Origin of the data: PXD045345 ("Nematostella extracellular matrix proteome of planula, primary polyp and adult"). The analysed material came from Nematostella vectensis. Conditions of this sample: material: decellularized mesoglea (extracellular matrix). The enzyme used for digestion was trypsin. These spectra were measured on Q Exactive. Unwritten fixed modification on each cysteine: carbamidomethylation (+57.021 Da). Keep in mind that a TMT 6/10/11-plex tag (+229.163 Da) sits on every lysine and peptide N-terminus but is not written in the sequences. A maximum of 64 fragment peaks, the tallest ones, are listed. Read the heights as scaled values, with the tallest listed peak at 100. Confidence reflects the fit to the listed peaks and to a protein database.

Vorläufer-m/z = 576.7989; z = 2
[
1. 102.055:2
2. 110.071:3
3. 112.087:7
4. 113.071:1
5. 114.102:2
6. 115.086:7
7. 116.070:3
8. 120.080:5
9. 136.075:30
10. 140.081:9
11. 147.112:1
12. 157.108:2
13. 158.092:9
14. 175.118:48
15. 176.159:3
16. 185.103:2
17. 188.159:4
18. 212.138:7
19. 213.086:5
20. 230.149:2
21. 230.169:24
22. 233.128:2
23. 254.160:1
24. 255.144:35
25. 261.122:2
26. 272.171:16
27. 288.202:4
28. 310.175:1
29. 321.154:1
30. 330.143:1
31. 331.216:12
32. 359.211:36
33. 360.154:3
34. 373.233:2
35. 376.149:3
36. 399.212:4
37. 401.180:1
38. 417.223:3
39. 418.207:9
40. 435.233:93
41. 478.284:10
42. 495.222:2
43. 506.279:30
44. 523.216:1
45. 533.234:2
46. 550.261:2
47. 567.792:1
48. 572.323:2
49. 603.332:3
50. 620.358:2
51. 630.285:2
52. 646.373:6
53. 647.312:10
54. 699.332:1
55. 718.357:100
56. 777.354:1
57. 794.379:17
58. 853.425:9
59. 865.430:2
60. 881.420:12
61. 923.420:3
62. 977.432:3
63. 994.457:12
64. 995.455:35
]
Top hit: EFPDYPR
Certainty: 99%
Modified residues: only the fixed ones
Calculated monoisotopic mass: 1151.5814 Da
Mass error: +1.6 ppm
Explained intensity: 81%
Cleavages seen: 6 of 6
Order not fixed by the main ion series: none
Explained peaks: 102.055 immonium E; 112.087 immonium R-NH3; 120.080 immonium F; 136.075 immonium Y; 157.108 y1-H2O; 158.092 y1-NH3; 175.118 y1; 213.086 int(PD); 230.169 tag ion; 233.128 int(YP-CO); 254.160 y2-H2O; 255.144 y2-NH3; 261.122 int(YP); 272.171 y2; 331.216 a1; 359.211 b1; 360.154 int(FPD); 376.149 int(PDY); 417.223 y3-H2O; 418.207 y3-NH3; 435.233 y3; 478.284 a2; 506.279 b2; 523.216 int(FPDY); 533.234 y4-NH3; 550.261 y4; 567.792 parent-H2O(2+); 603.332 b3; 630.285 y5-NH3; 647.312 y5; 718.357 b4; 777.354 y6-NH3; 794.379 y6; 853.425 a5; 881.420 b5